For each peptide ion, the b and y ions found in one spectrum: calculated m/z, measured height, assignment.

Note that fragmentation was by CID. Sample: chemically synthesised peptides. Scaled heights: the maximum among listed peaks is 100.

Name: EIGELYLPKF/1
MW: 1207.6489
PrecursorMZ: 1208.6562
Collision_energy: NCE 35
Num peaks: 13
391.234 27 y3
429.198 4 b4
504.318 16 y4
542.282 7 b5
667.381 17 y5
705.345 59 b6
780.465 17 y6
818.429 100 b7
909.508 8 y7
915.482 6 b8
966.529 17 y8
1043.577 11 b9
1079.614 15 y9

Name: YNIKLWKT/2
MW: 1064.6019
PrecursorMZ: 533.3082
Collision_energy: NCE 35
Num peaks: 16
248.160 11 y2
278.114 71 b2
316.692 2 b5 2+
391.198 21 b3
394.755 2 y6 2+
434.240 10 y3
451.777 14 y7 2+
473.779 100 b7 2+
519.293 15 b4
547.324 9 y4
632.377 18 b5
675.419 30 y5
788.503 36 y6
818.456 59 b6
902.546 4 y7
946.551 12 b7

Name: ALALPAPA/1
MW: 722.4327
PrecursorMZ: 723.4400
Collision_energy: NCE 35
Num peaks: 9
256.166 7 b3
258.145 2 y3
355.198 100 y4
369.250 8 b4
466.302 4 b5
468.282 12 y5
537.340 94 b6
539.319 3 y6
634.392 8 b7

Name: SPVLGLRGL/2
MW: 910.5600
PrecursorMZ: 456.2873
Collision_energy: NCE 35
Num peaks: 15
185.092 10 b2
189.123 2 y2
284.160 28 b3
345.224 8 y3
362.229 7 b7 2+
364.245 11 y7 2+
390.740 2 b8 2+
397.245 33 b4
412.771 15 y8 2+
515.330 100 y5
567.350 3 b6
628.414 44 y6
723.451 4 b7
727.482 15 y7
780.473 2 b8